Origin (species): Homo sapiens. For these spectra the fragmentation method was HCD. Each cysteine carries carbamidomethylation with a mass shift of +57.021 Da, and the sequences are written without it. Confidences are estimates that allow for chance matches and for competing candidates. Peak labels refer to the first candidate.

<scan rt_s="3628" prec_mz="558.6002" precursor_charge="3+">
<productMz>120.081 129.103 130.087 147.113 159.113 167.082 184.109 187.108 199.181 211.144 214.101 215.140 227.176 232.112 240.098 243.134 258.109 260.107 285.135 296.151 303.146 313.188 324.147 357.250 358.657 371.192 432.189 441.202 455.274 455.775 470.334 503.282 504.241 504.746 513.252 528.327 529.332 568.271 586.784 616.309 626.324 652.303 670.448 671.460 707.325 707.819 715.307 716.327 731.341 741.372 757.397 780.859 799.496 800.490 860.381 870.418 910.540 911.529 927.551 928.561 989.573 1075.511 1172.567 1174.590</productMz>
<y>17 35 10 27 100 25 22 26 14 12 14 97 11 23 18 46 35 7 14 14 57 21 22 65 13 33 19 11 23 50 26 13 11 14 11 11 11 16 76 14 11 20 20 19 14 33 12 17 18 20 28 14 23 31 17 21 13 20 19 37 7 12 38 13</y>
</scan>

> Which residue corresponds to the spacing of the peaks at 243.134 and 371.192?
A difference of 128.058 is observed; it matches glutamine (Q), residue mass 128.059.

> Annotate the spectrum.
303.146 y2+ +HF; 432.189 y3+ +E; 616.309 y5+ +AI; 731.341 y6+ +D; 860.381 y7+ +E; 1075.511 y9+ +SK; 1172.567 y10+ +P; 586.784 y10++; 652.303 y11++ +M; 716.327 y12++ +Q; 780.859 y13++ +E; 243.134 b2+ +LE; 371.192 b3+ +Q; 285.135 y2-H2O+; 707.325 y12-H2O++; 707.819 y12-NH3++; 215.140 a2+; 313.188 int. PSK; 120.081 immonium F

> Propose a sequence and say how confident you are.
LEQMPSKEDAIEHF
Posterior probability: 99%

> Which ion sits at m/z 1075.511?
Identity of m/z 1075.511: y9+ - the last 9 residues (SKEDAIEHF), charge 1+.

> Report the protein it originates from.
Poly [ADP-ribose] polymerase 1 (PARP1, P09874), residues 601 to 614.

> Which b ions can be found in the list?
b2 and b3.

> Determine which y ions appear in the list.
y2, y3, y5, y6, y7, y9, y10, y11, y12 and y13.